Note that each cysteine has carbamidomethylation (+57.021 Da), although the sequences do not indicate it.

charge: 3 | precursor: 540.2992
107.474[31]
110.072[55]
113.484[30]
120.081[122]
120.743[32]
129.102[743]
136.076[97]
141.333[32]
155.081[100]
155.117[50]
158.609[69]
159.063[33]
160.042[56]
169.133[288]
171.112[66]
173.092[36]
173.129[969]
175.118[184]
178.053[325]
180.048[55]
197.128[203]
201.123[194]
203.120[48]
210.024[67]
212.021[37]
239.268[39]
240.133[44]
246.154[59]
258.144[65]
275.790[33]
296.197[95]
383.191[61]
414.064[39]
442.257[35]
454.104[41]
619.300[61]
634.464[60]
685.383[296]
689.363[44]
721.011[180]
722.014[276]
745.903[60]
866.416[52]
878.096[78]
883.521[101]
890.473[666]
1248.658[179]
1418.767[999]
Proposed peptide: TVGITEKPSAEFLAR, probability 0.90
Mods: none
Theoretical neutral mass: 1617.8726 Da
Explained intensity: 48%
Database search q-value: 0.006
Source protein: Protein YdeP (ydeP, P77561)
Residues: 413-427
Precursor neutral mass: 1617.876 Da
Stretches of unproven order: T1-V2, T5-K7, P8-L13
Fragment matches:
  120.081 immonium F
  171.112 internal GI
  173.129 a(2)
  175.118 y(1)
  201.123 b(2)
  240.133 b(3)-18
  246.154 y(2)
  258.144 b(3)
  689.363 y(6)-17
  890.473 y(8)
  1248.658 y(11)
  1418.767 y(13)

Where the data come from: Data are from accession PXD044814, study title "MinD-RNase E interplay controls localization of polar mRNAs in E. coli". The material is from Escherichia coli. Experimental condition: strain: chi1488 (minicell-producing); material: minicells (cell poles); extract: anti-GFP pull-down of MS2-GFP-bound RNA, on-bead tryptic digest. Digestion enzyme: trypsin. Instrument: Q Exactive Plus. Fragment m/z values are singly charged equivalents where a charge could be assigned, and as recorded otherwise.